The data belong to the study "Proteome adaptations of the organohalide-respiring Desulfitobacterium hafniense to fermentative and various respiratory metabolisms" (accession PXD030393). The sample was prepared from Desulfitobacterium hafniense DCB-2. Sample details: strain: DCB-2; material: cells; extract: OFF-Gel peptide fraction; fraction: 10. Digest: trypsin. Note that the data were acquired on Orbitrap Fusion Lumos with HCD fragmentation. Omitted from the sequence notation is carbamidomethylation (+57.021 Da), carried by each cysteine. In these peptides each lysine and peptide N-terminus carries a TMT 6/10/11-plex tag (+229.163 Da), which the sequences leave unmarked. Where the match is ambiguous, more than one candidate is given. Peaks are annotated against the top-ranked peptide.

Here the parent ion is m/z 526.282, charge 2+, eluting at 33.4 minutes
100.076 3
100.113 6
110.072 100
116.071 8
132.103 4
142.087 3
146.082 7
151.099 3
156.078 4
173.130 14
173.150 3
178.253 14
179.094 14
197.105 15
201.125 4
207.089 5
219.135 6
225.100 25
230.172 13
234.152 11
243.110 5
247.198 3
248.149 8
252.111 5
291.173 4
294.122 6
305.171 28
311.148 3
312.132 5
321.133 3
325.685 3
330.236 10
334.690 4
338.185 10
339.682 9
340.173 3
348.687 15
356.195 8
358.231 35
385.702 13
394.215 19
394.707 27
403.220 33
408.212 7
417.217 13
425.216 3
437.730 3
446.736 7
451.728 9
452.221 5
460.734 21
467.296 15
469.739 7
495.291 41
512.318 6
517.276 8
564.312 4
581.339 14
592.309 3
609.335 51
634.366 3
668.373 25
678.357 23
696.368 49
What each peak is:
y1	132.103
y2	219.135
y3	356.195
b1	358.231
b2	495.291
b3	609.335
b4	696.368
b4++	348.687
b5++	417.217
b6++	460.734
y2-H2O	201.125
y3-H2O	338.185
y4-H2O	425.216
b3-NH3	592.309
b4-H2O	678.357
b4-H2O++	339.682
b4-NH3++	340.173
b5-H2O++	408.212
b6-H2O++	451.728
b6-NH3++	452.221
a1	330.236
a2	467.296
a3	581.339
a4	668.373
parent-H2O++	517.276
internal SH-CO	197.105
internal SH-H2O	207.089
internal SH	225.100
internal HN	252.111
internal SHS-H2O	294.122
internal SHS	312.132
H immonium	110.072
intact tag	230.172
Putative peptide: QHNSHSI
Conf.: high, 98%
Lower-ranked matches: n/a
PTMs: only the fixed ones
Formula: C41[13C]4H71N14[15N]O14
Theoretical neutral mass: 1050.5409 Da
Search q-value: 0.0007
Source protein: Probable molybdenum cofactor guanylyltransferase (mobA, B8FNT0)
Position in protein: 201-207
Observed mass: 1050.549 Da
Order not shown by the fragments: none